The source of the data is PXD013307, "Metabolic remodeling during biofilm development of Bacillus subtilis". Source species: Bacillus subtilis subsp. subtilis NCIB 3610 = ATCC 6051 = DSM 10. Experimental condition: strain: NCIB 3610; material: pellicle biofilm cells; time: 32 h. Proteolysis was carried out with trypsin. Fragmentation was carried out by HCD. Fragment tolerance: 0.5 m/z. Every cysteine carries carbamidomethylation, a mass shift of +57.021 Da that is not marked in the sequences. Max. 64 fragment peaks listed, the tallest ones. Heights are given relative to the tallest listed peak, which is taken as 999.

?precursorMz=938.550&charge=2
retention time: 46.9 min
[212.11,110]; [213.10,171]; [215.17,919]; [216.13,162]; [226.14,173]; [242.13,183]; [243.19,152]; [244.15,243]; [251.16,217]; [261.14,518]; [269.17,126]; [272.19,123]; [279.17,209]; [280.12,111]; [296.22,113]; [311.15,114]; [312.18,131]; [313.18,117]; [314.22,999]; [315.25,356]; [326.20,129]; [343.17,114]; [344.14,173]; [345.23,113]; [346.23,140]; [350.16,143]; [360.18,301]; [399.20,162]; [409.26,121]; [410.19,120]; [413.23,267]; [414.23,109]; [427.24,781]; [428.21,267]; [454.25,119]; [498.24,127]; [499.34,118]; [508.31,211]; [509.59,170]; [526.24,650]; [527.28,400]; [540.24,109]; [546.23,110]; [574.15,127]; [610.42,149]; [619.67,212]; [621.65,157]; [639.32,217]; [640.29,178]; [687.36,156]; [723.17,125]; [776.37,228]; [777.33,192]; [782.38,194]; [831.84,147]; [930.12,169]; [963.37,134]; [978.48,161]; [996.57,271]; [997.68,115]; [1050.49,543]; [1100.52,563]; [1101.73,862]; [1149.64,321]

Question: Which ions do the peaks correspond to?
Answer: 215.17 b2; 244.15 y2-17; 261.14 y2; 296.22 b3-18; 314.22 b3; 343.17 y3-17; 360.18 y3; 399.20 a4; 409.26 b4-18; 427.24 b4; 428.21 b4 isotope; 498.24 a5; 508.31 b5-18; 526.24 b5; 546.23 y5; 639.32 b6; 776.37 y7 or b7; 1100.52 y10

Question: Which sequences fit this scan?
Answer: TLVIVIHPNLETSVVNK
P(correct): 99%

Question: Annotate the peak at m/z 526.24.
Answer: Ion: b5. m/z: 526.24. Corresponds to the first 5 residues (TLVIV), charge 1+.